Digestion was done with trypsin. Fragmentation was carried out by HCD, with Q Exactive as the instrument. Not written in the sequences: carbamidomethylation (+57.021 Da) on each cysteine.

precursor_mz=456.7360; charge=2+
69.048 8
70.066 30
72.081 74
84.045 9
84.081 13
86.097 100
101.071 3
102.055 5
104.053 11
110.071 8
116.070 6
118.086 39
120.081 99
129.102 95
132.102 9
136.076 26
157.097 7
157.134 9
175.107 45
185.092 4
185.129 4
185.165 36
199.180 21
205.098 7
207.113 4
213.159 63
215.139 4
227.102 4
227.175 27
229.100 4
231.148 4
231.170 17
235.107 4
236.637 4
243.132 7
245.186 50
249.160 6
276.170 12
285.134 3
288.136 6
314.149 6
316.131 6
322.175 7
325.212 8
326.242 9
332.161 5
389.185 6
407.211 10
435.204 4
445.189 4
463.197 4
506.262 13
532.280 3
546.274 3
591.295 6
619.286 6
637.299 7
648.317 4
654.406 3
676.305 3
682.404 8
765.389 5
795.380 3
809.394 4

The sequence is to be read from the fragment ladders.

The precursor is at m/z 456.7360, its charge is 2+, and its neutral mass is 911.457 Da.

Series: y; read from: C-terminus; start: water plus a proton (19.018):
y1 118.086: +99.068 = V
y2 175.107: +57.021 = G
y3 322.175: +147.068 = F
y5 506.262: +184.087 = a gap, perhaps P + S
y6 637.299: +131.037 = M
y7 765.389: +128.090 = K
Last y -> MH+ (whole peptide): 147.08 = F

We read the b series from the N-terminus, starting from a proton (1.007):
b2 276.170: +275.163 = a gap, perhaps F + K
b3 407.211: +131.041 = M
b5 591.295: +184.084 = a gap, perhaps P + S
b7 795.380: +204.085 = a gap, perhaps F + G
Spacing between the final b ion and MH+ minus water: 99.07 = V

Putting the steps together: FKM[gap 184.084]FGV. This is not a full sequence.

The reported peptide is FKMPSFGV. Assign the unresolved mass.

PS accounts for the 184.084 gap (calc. 184.085).
Peptide mass: 911.458 Da (calculated).

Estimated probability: 98%
Labelled peaks: 120.08 = F immonium; 72.08 = V immonium; 175.11 = y2+; 118.09 = y1+; 70.07 = P immonium; 506.26 = y5+; 84.08 = K-NH3 immonium; 276.17 = b2+; 104.05 = M immonium; 407.21 = b3+; 322.18 = y3+; 637.30 = y6+; 157.10 = y2-H2O+; 316.13 = MPS internal; 619.29 = y6-H2O+; 591.30 = b5+; 314.15 = PSF-H2O internal; 332.16 = PSF internal; 765.39 = y7+; 463.20 = MPSF internal; 795.38 = b7+